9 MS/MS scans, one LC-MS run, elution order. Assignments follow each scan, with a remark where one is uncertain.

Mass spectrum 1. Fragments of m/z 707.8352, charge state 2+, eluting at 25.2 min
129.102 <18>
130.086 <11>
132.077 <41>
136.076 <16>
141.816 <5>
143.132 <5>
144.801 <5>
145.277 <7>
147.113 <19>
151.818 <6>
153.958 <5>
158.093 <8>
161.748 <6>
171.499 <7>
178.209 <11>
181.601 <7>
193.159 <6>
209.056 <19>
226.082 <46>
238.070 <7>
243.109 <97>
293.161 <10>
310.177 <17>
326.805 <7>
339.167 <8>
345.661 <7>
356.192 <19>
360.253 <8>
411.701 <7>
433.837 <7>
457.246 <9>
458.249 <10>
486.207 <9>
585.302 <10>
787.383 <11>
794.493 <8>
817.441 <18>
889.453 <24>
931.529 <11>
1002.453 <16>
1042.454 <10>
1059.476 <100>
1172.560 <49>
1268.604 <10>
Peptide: NQIGSESNQFYK
Match confidence: confident, 99%
Competing matches: nothing close
Ion assignments:
y1 147.11
y2 310.18
y3 457.25
y4 585.30
y8 1002.45
y9 1059.48
y10 1172.56
b2 243.11
b3 356.19
y1-H2O 129.10
y1-NH3 130.09
y9-NH3 1042.45
b2-NH3 226.08
b3-NH3 339.17
imm. Y 136.08

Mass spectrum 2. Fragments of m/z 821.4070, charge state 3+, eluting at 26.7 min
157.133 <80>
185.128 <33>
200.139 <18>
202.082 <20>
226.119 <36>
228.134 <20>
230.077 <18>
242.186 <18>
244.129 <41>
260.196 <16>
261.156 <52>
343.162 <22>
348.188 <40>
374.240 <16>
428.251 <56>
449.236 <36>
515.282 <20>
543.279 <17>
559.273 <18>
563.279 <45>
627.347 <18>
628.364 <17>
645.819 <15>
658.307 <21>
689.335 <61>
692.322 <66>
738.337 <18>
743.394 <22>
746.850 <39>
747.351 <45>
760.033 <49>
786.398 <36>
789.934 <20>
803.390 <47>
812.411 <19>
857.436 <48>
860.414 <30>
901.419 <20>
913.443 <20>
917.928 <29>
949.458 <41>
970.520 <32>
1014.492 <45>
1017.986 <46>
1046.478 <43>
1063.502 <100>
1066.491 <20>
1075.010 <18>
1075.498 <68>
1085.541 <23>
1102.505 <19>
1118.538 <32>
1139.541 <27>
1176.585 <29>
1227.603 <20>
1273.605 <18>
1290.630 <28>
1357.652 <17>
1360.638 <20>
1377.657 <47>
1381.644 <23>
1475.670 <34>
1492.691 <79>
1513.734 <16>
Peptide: ALKDSLDNLN(deam)SNLNEKENTSNK
Match confidence: confident, 99%
Competing matches: nothing close
Ion assignments:
y2 261.16
y3 348.19
y4 449.24
y5 563.28
y6 692.32
y8 949.46
y9 1063.50
y10 1176.59
y11 1290.63
y11^2+ 645.82
y12 1377.66
y12^2+ 689.34
y13 1492.69
y13^2+ 746.85
y14^2+ 803.39
y15^2+ 860.41
y16^2+ 917.93
y18^2+ 1017.99
y19^2+ 1075.50
y20^2+ 1139.54
y20^3+ 760.03
b2 185.13
b4 428.25
b5 515.28
b6 628.36
b7 743.39
b8 857.44
b9 970.52
b10 1085.54
b10^2+ 543.28
y2-NH3 244.13
y9-NH3 1046.48
y11-NH3 1273.61
y12-NH3 1360.64
y13-NH3 1475.67
y13-NH3^2+ 738.34
y19-H2O^2+ 1066.49
a2 157.13
NL-CO internal 200.14
SN internal 202.08
NL internal 228.13
DN internal 230.08
LK internal 242.19
LDN internal 343.16
y13^2+ M+1 747.35

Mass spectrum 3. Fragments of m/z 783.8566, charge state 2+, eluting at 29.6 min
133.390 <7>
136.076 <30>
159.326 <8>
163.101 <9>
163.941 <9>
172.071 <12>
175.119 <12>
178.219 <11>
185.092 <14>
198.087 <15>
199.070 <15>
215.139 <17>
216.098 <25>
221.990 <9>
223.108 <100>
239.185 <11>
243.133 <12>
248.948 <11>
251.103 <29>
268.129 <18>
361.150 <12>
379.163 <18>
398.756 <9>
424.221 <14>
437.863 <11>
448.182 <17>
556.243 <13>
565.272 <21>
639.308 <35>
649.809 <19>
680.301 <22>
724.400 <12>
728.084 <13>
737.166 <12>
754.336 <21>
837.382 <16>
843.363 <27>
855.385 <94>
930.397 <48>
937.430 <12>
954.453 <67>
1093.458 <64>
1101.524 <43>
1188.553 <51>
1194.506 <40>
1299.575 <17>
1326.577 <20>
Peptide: SYQSFVTDTNNYK
Match confidence: confident, 99%
Competing matches: nothing close
Ion assignments:
y3 424.22
y5 639.31
y6 754.34
y7 855.39
y8 954.45
y9 1101.52
y10 1188.55
b2 251.10
b3 379.16
y7-H2O 837.38
y8-NH3 937.43
y11-NH3 1299.58
y11-H2O^2+ 649.81
b3-H2O 361.15
b4-H2O 448.18
a2 223.11
QS-H2O internal 198.09
QS internal 216.10
imm. Y 136.08

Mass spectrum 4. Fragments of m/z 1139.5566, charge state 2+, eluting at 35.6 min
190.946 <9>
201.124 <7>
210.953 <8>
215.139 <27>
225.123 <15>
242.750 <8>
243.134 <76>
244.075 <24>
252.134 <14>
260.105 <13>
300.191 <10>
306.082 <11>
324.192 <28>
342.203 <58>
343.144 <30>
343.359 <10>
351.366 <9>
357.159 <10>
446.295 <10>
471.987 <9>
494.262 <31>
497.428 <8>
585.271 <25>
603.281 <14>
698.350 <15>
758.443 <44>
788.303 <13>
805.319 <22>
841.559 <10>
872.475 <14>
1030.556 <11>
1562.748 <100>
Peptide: (ac)-SIVC(cam)TIPSSC(cam)TGTNPQSTVVK
Match confidence: tentative, 40%
Competing matches: nothing close
Ion assignments:
y4 446.30
y7 758.44
y10 1030.56
y15 1562.75
b2 243.13
b3 342.20
b5 603.28
b2-H2O 225.12
b3-H2O 324.19
b5-H2O 585.27
b6-H2O 698.35
a2 215.14
TV internal 201.12
VC(cam) internal 260.11
TVV internal 300.19

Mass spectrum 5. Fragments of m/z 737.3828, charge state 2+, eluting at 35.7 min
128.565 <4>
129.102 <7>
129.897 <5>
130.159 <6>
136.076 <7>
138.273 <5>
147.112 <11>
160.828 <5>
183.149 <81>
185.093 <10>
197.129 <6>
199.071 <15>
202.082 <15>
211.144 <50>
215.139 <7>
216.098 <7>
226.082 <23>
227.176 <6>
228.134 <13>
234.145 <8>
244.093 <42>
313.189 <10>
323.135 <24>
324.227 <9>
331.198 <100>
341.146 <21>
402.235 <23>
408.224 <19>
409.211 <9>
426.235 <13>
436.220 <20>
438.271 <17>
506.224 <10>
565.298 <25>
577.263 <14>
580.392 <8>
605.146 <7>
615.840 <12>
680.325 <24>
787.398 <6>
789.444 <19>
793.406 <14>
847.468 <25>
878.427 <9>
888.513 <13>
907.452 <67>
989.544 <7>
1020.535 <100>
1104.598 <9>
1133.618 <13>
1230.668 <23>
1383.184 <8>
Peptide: ENPIINIDYAPSK
Match confidence: confident, 99%
Competing matches: nothing close
Ion assignments:
y1 147.11
y2 234.15
y3 331.20
y4 402.24
y5 565.30
y6 680.33
y7 793.41
y8 907.45
y9 1020.54
y10 1133.62
y11 1230.67
y11^2+ 615.84
b2 244.09
b3 341.15
y1-H2O 129.10
y3-H2O 313.19
b2-H2O 226.08
b3-H2O 323.14
b4-H2O 436.22
a2 216.10
PI-CO internal 183.15
PS internal 185.09
PI internal 211.14
II internal 227.18
IN internal 228.13
PII internal 324.23
NPII internal 438.27
NIDY internal 506.22
imm. Y 136.08

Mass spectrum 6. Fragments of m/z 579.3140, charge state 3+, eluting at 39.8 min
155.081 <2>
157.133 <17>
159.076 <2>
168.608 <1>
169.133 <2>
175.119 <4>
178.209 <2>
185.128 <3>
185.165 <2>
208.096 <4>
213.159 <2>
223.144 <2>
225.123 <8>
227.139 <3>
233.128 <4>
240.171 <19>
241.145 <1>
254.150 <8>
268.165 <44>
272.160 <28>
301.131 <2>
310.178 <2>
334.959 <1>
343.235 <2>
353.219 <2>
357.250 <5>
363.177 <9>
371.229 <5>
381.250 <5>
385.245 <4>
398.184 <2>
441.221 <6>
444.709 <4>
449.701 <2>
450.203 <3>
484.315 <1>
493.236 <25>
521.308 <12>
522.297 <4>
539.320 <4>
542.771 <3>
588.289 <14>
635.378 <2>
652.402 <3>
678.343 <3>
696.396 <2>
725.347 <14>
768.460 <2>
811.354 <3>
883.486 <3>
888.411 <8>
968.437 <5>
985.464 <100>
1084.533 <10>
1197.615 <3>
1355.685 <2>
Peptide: (+26)-IQISALVPYHFHER
Match confidence: fairly confident, 85%
Competing matches: nothing close
Ion assignments:
y1 175.12
y3 441.22
y4 588.29
y5 725.35
y5^2+ 363.18
y6 888.41
y6^2+ 444.71
y7 985.46
y7^2+ 493.24
y8 1084.53
y8^2+ 542.77
y9 1197.62
y11 1355.69
y11^2+ 678.34
b2 268.17
b3 381.25
b5 539.32
b6 652.40
y7-NH3 968.44
b5-H2O 521.31
b5-NH3 522.30
b6-NH3 635.38
a2 240.17
AL-CO internal 157.13
SA internal 159.08
AL internal 185.13
LV-CO internal 185.17
LV internal 213.16
ISA-H2O internal 254.15
ISA internal 272.16
YH internal 301.13
SALV internal 371.23
ISAL internal 385.25
PYH internal 398.18
PYHFHE internal 811.35

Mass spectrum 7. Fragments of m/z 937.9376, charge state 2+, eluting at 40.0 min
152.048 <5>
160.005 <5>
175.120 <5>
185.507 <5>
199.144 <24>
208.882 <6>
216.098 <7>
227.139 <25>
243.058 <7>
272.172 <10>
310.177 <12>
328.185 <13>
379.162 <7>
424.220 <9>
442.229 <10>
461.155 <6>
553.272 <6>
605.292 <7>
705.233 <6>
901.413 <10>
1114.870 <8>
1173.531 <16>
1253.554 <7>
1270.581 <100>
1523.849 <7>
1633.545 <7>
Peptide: (+26)-SLTNYPGTNSNFFSSGR
Match confidence: fairly confident, 85%
Competing matches: nothing close
Ion assignments:
y1 175.12
y5 553.27
y8 901.41
y11 1173.53
y12 1270.58
b2 227.14
b3 328.19
b4 442.23
b5 605.29
y12-NH3 1253.55
b3-H2O 310.18
b4-H2O 424.22
a2 199.14
TN internal 216.10
TNY internal 379.16

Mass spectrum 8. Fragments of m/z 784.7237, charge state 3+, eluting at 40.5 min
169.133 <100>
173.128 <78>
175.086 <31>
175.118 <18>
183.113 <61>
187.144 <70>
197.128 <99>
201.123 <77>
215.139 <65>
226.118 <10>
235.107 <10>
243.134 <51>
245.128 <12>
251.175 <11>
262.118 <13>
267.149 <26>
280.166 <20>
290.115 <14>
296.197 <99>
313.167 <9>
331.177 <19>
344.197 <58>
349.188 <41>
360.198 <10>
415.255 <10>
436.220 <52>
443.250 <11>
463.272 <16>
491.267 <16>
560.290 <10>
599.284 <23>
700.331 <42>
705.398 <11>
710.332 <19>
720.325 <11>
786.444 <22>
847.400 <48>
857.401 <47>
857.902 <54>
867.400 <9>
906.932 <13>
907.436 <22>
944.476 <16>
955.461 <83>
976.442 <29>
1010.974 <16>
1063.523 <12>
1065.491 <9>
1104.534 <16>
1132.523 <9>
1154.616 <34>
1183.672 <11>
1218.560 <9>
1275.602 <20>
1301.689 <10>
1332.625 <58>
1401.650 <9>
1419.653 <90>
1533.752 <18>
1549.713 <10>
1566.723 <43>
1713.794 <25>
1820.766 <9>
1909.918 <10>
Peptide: VTLEPVFFSGGNKEFTYSW(ox)K
Match confidence: leaning, 75%
Competing matches: nothing close
Ion assignments:
y2 349.19
y3 436.22
y4 599.28
y5 700.33
y6 847.40
y7 976.44
y8 1104.53
y10 1275.60
y11 1332.63
y12 1419.65
y12^2+ 710.33
y13 1566.72
y14 1713.79
y14^2+ 857.40
y15^2+ 906.93
y16 1909.92
y16^2+ 955.46
b2 201.12
b4 443.25
b7 786.44
y2-H2O 331.18
y12-H2O 1401.65
y17-H2O^2+ 1010.97
b2-H2O 183.11
b3-H2O 296.20
a2 173.13
a4 415.26
PV-CO internal 169.13
TL-CO internal 187.14
PV internal 197.13
TL internal 215.14
FS internal 235.11
LE internal 243.13
SW(ox)-CO internal 262.12
SW(ox) internal 290.12
PVF internal 344.20
PVFF internal 491.27
y14^2+ M+1 857.90
y15^2+ M+1 907.44

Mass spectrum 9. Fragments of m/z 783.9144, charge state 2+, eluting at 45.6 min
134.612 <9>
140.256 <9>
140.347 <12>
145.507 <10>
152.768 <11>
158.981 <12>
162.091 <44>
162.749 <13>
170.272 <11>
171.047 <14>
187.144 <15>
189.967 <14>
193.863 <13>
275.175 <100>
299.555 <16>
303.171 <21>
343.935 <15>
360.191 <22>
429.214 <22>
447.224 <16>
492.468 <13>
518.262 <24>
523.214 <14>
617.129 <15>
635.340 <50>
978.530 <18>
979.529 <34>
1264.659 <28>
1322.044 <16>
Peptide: (+26)-LYGSAAPVFPYDLK
Match confidence: tentative, 40%
Competing matches: nothing close
Ion assignments:
y5 635.34
y8 978.53
y12 1264.66
b2 303.17
b3 360.19
b4 447.22
b5 518.26
b4-H2O 429.21
a2 275.18

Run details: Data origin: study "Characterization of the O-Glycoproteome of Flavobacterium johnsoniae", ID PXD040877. organism=Flavobacterium johnsoniae UW101. The proteins were cleaved with trypsin. Measurements were performed with Orbitrap Fusion Lumos as the instrument.